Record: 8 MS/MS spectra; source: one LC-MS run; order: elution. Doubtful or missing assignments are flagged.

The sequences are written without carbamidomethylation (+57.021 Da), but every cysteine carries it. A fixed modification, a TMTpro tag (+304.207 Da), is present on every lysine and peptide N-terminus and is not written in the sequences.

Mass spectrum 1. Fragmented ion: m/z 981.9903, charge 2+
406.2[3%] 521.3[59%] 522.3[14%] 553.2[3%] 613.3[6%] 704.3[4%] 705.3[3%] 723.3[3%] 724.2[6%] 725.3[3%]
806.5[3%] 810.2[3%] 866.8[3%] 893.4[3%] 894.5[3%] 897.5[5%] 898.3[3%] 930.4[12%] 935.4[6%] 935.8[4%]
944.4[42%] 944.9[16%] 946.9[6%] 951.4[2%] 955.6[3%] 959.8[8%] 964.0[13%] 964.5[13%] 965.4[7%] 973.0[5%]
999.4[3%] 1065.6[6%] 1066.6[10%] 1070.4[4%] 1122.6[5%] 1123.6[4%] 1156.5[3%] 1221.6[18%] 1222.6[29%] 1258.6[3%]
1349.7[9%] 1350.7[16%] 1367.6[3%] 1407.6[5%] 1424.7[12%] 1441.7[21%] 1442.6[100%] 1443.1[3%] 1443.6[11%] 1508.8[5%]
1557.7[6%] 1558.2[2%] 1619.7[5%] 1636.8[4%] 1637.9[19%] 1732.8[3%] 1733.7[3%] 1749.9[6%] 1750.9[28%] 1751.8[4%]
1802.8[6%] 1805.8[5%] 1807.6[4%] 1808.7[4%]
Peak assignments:
613.3  y(6)
999.4  y(10)
1070.4  y(11)
1258.6  y(13)
1442.6  y(15)
1557.7  y(16)
406.2  b(1)
521.3  b(2)
705.3  b(4)
806.5  b(5)
893.4  b(6)
964.5  b(7)
1065.6  b(8)
1122.6  b(9)
1221.6  b(10)
1350.7  b(11)
1407.6  b(12)
1508.8  b(13)
1637.9  b(14)
1750.9  b(15)
944.4  b(16)^2
724.2  y(7)-H2O
1424.7  y(15)-H2O
1619.7  b(14)-H2O
1732.8  b(15)-H2O
973.0  p-H2O^2
522.3  b(2)+i
965.4  b(7)+i
1123.6  b(9)+i
1733.7  b(15)-H2O+i
1751.8  b(15)+i
Best match: TDPSTSATGVQ[+0.9840]GTEIHG
Estimated confidence: high
Explained intensity: 65% | Stretches of unproven order: P3-S4

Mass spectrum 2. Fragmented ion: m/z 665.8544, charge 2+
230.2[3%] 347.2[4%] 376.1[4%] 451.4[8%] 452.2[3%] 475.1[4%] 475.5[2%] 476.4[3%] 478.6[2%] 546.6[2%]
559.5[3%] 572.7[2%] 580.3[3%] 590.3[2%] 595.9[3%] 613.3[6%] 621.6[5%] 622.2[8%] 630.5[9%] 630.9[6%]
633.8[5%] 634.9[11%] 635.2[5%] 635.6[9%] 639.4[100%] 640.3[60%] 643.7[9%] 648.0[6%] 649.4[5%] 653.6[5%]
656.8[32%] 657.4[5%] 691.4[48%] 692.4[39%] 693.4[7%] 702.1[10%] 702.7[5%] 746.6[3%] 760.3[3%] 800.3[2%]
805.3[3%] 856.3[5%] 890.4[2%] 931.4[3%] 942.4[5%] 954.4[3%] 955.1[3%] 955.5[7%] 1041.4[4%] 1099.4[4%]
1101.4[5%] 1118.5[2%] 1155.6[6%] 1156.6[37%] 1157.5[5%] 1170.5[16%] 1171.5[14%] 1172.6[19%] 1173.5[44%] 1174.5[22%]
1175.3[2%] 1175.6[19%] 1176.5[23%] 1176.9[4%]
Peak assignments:
639.4  y(5)
954.4  y(8)
376.1  b(1)
475.5  b(2)
691.4  b(4)
1155.6  b(8)
622.2  y(5)-NH3
760.3  b(5)-H2O
656.8  p-H2O^2
Best match: AVTDSYVDR isolated at M+1
Estimated confidence: low

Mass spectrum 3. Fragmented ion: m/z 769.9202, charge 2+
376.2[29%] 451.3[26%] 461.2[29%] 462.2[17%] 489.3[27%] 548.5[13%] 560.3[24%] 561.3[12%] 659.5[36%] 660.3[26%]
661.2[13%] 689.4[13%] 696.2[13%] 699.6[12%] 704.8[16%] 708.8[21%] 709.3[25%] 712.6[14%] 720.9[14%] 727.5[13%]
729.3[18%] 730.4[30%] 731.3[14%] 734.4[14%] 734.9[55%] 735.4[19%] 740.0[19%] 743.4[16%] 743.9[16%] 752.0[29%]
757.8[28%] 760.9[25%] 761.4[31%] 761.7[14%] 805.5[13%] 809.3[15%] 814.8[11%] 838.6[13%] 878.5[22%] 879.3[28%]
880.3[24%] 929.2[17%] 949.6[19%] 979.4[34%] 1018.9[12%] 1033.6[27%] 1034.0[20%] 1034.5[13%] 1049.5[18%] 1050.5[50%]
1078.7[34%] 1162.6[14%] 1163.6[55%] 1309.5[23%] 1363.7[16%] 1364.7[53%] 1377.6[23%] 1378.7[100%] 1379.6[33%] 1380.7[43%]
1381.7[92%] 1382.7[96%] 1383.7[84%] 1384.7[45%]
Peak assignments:
461.2  y(4)
879.3  y(8)
1049.5  y(10)
1162.6  y(11)
376.2  b(1)
489.3  b(2)
560.3  b(3)
659.5  b(4)
730.4  b(5)
1363.7  b(11)
761.4  p-NH3^2
731.3  b(5)+i
Best match: ALAVAFAENGDR isolated at M+1
Estimated confidence: moderate
Lower-ranked matches: ALAVAFAEN[+0.9840]GDR (very low)
A deamidated peptide is hard to tell from a heavier isotope of the unmodified one.

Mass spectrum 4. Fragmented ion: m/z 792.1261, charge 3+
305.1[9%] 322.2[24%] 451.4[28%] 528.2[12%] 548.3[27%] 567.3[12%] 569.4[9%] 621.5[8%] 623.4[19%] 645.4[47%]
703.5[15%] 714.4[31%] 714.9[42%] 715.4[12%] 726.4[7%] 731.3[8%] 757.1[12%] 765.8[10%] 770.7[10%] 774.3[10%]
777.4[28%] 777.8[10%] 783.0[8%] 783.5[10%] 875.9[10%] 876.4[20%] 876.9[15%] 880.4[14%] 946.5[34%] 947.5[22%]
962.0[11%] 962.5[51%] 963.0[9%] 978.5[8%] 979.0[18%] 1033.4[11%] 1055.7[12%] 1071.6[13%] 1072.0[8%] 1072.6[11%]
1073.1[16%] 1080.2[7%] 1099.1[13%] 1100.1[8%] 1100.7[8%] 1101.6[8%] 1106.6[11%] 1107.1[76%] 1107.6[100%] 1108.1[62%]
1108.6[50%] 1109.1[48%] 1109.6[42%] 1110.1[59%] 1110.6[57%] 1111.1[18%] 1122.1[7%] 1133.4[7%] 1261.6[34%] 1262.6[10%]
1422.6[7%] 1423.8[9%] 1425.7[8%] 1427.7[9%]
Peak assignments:
451.4  y(1)
623.4  y(3)
1055.7  y(4)
621.5  y(6)^2
1427.7  y(7)
714.9  y(7)^2
979.0  y(12)^2
946.5  b(6)
567.3  b(7)^2
876.4  b(10)^2
962.5  b(12)^2
548.3  y(2)-H2O
947.5  b(6)+i
Best match: LGLENDWSVKGDK isolated at M+1
Estimated confidence: moderate

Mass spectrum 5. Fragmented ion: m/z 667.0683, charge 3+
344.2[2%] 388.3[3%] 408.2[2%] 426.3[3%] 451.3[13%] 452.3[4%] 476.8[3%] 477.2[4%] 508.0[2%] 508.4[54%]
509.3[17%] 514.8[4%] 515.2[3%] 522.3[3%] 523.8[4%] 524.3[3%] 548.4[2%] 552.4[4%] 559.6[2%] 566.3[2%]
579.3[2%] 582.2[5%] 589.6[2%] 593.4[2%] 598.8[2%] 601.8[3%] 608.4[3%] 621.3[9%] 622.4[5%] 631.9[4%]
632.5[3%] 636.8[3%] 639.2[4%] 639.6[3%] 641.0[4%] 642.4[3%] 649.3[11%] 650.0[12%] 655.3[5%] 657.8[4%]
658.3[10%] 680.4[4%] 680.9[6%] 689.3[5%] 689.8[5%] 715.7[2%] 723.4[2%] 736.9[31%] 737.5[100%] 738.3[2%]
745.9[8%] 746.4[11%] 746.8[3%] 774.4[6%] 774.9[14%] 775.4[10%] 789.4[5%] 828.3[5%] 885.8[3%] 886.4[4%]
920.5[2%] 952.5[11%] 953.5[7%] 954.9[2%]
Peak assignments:
451.3  y(1)
508.4  y(2)
621.3  y(3)
952.5  b(7)
774.9  b(14)^2
775.4  y(5)-H2O
736.9  b(13)-H2O^2
746.4  b(13)^2 or y(13)-H2O^2
452.3  y(1)+i
509.3  y(2)+i
622.4  y(3)+i
953.5  b(7)+i
Best match: ALSGGYVPVGATLGK isolated at M+1
Estimated confidence: moderate
Lower-ranked matches: FHWNGKVAK (very low)
More than one sequence is compatible with the scan.

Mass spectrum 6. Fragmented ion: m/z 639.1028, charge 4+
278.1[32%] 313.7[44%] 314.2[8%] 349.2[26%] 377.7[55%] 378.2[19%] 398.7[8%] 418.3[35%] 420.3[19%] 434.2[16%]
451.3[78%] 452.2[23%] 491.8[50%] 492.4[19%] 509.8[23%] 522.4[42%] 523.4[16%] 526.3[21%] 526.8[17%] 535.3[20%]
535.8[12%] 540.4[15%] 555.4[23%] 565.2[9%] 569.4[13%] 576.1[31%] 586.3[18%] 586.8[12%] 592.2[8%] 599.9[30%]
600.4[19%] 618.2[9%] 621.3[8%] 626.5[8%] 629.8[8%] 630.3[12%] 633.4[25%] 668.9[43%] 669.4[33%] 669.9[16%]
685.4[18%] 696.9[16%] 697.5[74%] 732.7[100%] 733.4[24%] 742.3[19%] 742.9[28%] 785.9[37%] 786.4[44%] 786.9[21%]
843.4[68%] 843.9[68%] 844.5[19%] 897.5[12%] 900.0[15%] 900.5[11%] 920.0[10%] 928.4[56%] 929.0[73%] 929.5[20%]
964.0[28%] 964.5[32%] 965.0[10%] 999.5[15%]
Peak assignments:
569.4  y(10)^2
633.4  y(12)^2
668.9  y(13)^2
742.9  y(14)^2
786.4  y(15)^2
843.4  y(16)^2
900.0  y(17)^2
929.0  y(18)^2
964.0  y(19)^2
999.5  y(20)^2
418.3  b(1)
555.4  b(2)
278.1  b(2)^2
626.5  b(3)
313.7  b(3)^2
697.5  b(4)
349.2  b(4)^2
377.7  b(5)^2
491.8  b(7)^2
535.3  b(8)^2
Best match: IHAAGLDSFAGAGAELLPERPR isolated at M+1
Estimated confidence: very high
Explained intensity: 41% | Stretches of unproven order: G11-A12, G13-R22

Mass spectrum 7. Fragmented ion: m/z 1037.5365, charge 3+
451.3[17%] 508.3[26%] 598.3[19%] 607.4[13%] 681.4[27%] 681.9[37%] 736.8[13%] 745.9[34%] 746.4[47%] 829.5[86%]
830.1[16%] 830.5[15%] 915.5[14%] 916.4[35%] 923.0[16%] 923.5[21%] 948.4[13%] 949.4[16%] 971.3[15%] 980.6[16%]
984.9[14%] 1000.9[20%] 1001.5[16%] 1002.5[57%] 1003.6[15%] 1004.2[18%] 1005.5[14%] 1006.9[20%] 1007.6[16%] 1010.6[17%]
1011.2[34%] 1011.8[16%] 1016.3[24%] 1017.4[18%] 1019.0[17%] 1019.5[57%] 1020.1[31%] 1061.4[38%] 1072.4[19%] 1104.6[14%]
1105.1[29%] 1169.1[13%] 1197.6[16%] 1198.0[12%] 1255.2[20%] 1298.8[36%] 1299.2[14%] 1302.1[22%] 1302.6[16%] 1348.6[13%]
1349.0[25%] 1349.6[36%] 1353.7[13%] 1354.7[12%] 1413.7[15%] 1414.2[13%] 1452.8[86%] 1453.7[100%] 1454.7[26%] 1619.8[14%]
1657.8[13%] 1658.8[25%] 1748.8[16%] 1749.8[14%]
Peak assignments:
451.3  y(1)
598.3  y(2)
829.5  y(5)
508.3  y(7)^2
1072.4  y(8)
1657.8  y(13)
948.4  b(6)
1061.4  b(7)
1353.7  b(9)
1452.8  b(10)
1019.5  b(15)^2
1010.6  b(15)-H2O^2
1354.7  b(9)+i
Best match: ELSNAEIYEVPEVM[+15.9949]LGGEGSSFK isolated at M+1
Estimated confidence: high
Explained intensity: 27% | Stretches of unproven order: E1-E6, Y8-E9, P11-L15, G17-E18, G19-S21

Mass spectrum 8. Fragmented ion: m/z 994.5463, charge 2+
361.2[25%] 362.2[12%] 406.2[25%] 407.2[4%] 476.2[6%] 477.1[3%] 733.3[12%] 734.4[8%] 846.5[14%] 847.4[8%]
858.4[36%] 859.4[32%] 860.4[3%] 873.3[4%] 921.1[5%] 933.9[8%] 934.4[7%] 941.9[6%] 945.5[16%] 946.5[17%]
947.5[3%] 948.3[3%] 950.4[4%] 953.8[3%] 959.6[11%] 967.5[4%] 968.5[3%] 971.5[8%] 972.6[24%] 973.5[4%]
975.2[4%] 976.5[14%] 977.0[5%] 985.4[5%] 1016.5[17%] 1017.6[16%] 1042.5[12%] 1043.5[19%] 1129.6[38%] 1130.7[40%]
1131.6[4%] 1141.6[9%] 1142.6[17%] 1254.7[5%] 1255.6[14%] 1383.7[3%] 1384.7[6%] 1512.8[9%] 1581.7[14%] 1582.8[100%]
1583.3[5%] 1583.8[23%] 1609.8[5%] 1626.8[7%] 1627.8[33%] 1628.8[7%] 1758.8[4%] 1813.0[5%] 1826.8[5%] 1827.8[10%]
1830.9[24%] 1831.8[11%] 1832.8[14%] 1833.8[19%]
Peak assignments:
361.2  y(2)
476.2  y(3)
858.4  y(7)
971.5  y(8)
1042.5  y(9)
1141.6  y(10)
1254.7  y(11)
1383.7  y(12)
1581.7  y(14)
406.2  b(1)
733.3  b(4)
846.5  b(5)
945.5  b(6)
1016.5  b(7)
1129.6  b(8)
1626.8  b(13)
1813.0  b(14)
1609.8  b(13)-NH3
407.2  b(1)+i
847.4  b(5)+i
Best match: TPTEIVALPVADDWR isolated at M+1
Estimated confidence: very high
Explained intensity: 32% | Stretches of unproven order: P2-T3, P9-D12

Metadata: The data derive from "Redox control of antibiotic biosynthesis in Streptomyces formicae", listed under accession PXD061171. This sample is of Streptomyces formicae origin. Conditions of this sample: material: whole-cell biomass; medium: SFM agar; time: 5 days growth. The sample was digested using trypsin. Recorded with CID fragmentation (instrument: Orbitrap Eclipse). Expect fragment mass errors of up to 0.5 m/z.